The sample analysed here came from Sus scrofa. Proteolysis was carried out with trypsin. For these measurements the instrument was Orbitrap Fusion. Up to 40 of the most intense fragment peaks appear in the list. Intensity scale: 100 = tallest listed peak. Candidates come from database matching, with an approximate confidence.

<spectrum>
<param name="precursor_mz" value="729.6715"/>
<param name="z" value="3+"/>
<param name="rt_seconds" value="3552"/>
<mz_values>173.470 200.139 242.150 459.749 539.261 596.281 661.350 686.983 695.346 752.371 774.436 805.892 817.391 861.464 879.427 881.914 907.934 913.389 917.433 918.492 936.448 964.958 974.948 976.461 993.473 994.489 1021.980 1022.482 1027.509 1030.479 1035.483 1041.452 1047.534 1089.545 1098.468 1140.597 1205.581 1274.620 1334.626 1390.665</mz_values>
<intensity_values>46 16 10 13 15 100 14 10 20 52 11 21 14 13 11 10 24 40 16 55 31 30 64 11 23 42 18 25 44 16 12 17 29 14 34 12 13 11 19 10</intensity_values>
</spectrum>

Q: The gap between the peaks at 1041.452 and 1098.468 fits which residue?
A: Between the peaks lies a gap of 57.016, matching glycine (G), for which the residue mass is 57.021.

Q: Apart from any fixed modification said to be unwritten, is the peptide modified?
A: Yes, the peptide is modified: carboxymethylation on C17.

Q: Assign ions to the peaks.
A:
- 539.261: y5
- 596.281: y6 +G
- 695.346: y7 +V
- 752.371: y8 +G
- 913.389: y9 +C[Carboxymethyl]
- 1041.452: y11 +GA
- 1098.468: y12 +G
- 805.892: y17++
- 879.427: y18++ +F
- 907.934: y19++ +G
- 936.448: y20++ +G
- 964.958: y21++ +G
- 993.473: y22++ +G
- 1021.980: y23++ +G
- 976.461: b12
- 1089.545: b13 +L
- 1274.620: b16 +GGA
- 1022.482: y23++ 13C

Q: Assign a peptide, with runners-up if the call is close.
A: SGGGGGGFGRVSLGGAC[Carboxymethyl]GVGGYGSR
How sure: near certain, 99%
Close rivals: -

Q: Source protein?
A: Keratin, type II cytoskeletal 5 (A0A480JNI2), residues 38 to 62; it is shared, with other genes numbering 18.

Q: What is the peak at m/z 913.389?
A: The m/z 913.389 peak is y9, meaning the last 9 residues (CGVGGYGSR), charge 1+.

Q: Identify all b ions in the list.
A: b12, b13 and b16.